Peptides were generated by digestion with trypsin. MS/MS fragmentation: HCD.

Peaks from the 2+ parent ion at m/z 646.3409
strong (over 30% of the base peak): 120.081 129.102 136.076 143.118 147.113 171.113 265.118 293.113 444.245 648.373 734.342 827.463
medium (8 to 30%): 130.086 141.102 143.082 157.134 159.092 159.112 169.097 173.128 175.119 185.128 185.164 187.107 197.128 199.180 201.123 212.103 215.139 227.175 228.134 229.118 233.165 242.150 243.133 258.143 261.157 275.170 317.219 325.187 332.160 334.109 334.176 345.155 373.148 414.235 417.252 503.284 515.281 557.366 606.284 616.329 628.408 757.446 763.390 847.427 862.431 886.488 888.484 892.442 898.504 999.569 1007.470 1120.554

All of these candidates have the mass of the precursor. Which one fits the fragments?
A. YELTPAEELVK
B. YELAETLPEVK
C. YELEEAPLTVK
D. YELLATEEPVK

C, that is, YELEEAPLTVK. Matched b and y ions: 4 for A, 5 for B, 7 for C and 4 for D.

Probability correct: 0.95
What each peak is:
* 147.113 = y1 +K
* 557.366 = y5
* 628.408 = y6 +A
* 757.446 = y7 +E
* 886.488 = y8 +E
* 999.569 = y9 +L
* 293.113 = b2 +YE
* 129.102 = y1-H2O
* 130.086 = y1-NH3
* 265.118 = a2
* 136.076 = Imm-Y